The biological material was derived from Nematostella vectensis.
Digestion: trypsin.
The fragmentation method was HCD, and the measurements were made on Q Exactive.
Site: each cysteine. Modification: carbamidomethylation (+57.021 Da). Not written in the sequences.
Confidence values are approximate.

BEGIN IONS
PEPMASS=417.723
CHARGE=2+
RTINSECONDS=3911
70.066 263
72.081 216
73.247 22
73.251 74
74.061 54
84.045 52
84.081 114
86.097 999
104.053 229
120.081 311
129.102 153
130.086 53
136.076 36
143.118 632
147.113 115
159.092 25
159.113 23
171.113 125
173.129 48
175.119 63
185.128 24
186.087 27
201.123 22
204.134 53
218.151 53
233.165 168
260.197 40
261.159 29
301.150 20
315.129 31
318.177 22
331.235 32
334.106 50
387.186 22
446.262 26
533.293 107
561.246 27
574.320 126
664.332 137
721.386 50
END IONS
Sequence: GLMSDLAK
Estimated probability: 99%
Runners-up: nothing close
Intensity explained: 62%
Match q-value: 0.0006
Residues the ladder does not order: G1-L2
Peak identities: imm(K-NH3) at 84.081; imm(L/I) at 86.097; imm(M) at 104.053; y1-H2O at 129.102; y1-NH3 at 130.086; a2 at 143.118; y1 at 147.113; b2 at 171.113; LA internal at 185.128; y2-NH3 at 201.123; y2 at 218.151; y3 at 331.235; MSD internal at 334.106; SDLA internal at 387.186; y4 at 446.262; y5 at 533.293; y6 at 664.332